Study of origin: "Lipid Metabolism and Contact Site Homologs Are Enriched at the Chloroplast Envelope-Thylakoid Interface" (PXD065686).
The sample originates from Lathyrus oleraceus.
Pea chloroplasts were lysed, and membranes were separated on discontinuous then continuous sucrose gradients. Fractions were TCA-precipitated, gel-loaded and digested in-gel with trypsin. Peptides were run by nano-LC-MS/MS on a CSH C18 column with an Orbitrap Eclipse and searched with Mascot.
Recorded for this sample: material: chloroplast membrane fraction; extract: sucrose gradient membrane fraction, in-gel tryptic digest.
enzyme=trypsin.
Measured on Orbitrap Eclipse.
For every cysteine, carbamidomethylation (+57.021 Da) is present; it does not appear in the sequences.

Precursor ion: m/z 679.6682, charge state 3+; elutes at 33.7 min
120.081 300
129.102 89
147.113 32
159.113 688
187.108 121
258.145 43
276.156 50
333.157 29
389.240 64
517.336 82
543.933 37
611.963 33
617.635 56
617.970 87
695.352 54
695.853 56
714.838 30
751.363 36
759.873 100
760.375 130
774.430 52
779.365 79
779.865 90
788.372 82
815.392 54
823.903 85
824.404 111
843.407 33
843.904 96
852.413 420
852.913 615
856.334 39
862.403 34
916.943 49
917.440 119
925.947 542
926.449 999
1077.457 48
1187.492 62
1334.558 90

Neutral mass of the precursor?
Taking the proton mass 1.00728 off the m/z and then multiplying by 3 gives 2035.983 Da.

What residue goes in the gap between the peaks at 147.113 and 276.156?
The residue matching the gap of 129.043 is glutamate (E), residue mass 129.043.

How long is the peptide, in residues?
Number of residues: 18.

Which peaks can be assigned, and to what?
147.113,y1
276.156,y2
389.240,y3
517.336,y4
774.430,y7
695.352,y12^2+
759.873,y13^2+
823.903,y14^2+
852.413,y15^2+
925.947,y16^2+
617.635,y16^3+
187.108,b2
129.102,y1-H2O
258.145,y2-H2O
751.363,y13-NH3^2+
815.392,y14-NH3^2+
843.407,y15-H2O^2+
843.904,y15-NH3^2+
916.943,y16-H2O^2+
917.440,y16-NH3^2+
159.113,a2
333.157,FGQ internal
120.081,F immonium
617.970,y16^3+ isotope
695.853,y12^2+ isotope
760.375,y13^2+ isotope
824.404,y14^2+ isotope
852.913,y15^2+ isotope
926.449,y16^2+ isotope

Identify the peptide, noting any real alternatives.
1) SVFGQENTREDAADKLEK (confidence 99%)